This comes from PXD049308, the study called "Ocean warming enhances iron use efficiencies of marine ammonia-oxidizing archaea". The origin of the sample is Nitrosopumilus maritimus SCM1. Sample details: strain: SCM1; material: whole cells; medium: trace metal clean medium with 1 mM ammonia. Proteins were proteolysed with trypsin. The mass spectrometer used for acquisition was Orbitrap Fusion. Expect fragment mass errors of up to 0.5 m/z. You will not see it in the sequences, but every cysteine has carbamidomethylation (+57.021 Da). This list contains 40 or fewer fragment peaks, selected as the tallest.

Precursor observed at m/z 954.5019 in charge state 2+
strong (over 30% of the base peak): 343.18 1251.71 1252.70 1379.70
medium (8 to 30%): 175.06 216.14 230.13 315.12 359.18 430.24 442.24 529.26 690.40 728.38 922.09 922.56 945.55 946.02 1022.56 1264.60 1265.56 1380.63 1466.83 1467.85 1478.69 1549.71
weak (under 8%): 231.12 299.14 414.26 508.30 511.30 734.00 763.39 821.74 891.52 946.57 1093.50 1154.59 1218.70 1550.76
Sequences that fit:
1. DNLVSKPYLDATIATMR (0.99)
Mods: none; Formula: C83H138N22O27S; Monoisotopic mass: 1906.9822 Da; Cleavages seen: 8 of 16; Taxon: Nitrosopumilus maritimus; Neutral mass: 1906.989 Da
Labelled peaks: 175.06 y1, 763.39 y7, 1154.59 y10, 1251.71 y11, 1379.70 y12, 690.40 y12^2, 1466.83 y13, 734.00 y13^2, 230.13 b2, 343.18 b3, 442.24 b4, 529.26 b5, 511.30 b5-18, 315.12 a3, 414.26 a4, 945.55 p-18^2, 1252.70 y11 13C, 1380.63 y12 13C, 1467.85 y13 13C